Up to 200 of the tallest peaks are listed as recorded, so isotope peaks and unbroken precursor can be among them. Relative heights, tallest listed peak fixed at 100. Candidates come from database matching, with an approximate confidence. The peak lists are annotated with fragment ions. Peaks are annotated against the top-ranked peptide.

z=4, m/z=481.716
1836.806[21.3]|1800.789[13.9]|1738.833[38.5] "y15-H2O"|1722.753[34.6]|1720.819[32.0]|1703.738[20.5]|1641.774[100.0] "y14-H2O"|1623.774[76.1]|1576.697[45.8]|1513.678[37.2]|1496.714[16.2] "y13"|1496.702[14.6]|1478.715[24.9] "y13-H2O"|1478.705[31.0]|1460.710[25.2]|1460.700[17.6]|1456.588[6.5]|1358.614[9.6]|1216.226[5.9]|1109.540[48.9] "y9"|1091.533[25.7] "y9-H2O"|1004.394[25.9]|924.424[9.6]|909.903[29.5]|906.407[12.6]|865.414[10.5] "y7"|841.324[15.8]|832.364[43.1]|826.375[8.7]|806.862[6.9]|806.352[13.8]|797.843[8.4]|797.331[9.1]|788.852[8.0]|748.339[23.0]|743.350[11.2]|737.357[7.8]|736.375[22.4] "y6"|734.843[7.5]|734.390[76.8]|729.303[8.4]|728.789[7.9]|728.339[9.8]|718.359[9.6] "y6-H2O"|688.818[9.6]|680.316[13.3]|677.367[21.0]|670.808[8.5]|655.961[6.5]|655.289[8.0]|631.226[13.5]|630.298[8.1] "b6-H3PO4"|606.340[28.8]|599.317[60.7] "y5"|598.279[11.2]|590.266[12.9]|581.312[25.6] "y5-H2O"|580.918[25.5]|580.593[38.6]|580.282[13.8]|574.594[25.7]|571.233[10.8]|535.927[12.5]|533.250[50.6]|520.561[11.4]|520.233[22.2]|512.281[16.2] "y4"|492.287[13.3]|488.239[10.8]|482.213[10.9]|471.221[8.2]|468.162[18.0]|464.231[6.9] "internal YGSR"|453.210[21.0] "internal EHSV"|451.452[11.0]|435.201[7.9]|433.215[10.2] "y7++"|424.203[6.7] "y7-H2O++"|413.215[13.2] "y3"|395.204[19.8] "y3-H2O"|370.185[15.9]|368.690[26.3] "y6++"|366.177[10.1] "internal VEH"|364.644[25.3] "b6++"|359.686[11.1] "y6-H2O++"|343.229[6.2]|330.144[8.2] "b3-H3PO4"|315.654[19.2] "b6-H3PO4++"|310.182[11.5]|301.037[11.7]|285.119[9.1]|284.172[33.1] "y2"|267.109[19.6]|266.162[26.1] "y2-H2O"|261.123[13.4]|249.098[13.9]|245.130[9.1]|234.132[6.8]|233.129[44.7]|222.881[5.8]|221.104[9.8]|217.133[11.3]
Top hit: S[Phospho]PYGSRSPFEHSVEHK
ID confidence: leaning, 65%
Other contenders: SPYGSRS[Phospho]PFEHSVEHK, doubtful, 25%; SPYGS[Phospho]RSPFEHSVEHK, doubtful, 5%
The doubt is over which residue is modified.

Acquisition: The sample was obtained from Homo sapiens. The protein sample was treated with trypsin for digestion. MS instrument: Q Exactive HF-X. Fragment m/z values are singly charged equivalents where a charge could be assigned, and as recorded otherwise.